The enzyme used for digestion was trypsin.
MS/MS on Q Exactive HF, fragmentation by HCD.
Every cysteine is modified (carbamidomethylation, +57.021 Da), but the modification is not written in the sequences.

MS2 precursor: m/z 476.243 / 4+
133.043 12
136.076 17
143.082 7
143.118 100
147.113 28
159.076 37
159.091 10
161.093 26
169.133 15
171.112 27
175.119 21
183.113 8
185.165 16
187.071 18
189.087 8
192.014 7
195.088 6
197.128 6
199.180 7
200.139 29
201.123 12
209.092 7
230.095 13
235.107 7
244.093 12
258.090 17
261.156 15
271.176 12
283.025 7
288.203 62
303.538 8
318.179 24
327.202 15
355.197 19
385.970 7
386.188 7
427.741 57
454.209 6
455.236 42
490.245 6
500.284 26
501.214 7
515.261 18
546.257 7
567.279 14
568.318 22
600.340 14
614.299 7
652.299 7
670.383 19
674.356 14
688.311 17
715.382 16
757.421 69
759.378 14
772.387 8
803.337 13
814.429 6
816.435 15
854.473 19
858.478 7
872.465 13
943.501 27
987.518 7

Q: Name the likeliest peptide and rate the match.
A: GLTSPCKDINTFIHGNK
Probability: 99%
Also possible: n/a

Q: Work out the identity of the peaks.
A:
147.11 → y1
261.16 → y2
318.18 → y3
455.24 → y4
568.32 → y5
715.38 → y6
816.44 → y7
772.39 → y13++
515.26 → y13+++
171.11 → b2
143.12 → a2
386.19 → internal PCK
501.21 → internal PCKD
614.30 → internal PCKDI
133.04 → immonium C(cam)

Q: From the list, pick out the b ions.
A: b2.

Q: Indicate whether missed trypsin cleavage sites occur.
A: 1, C-terminal to K7.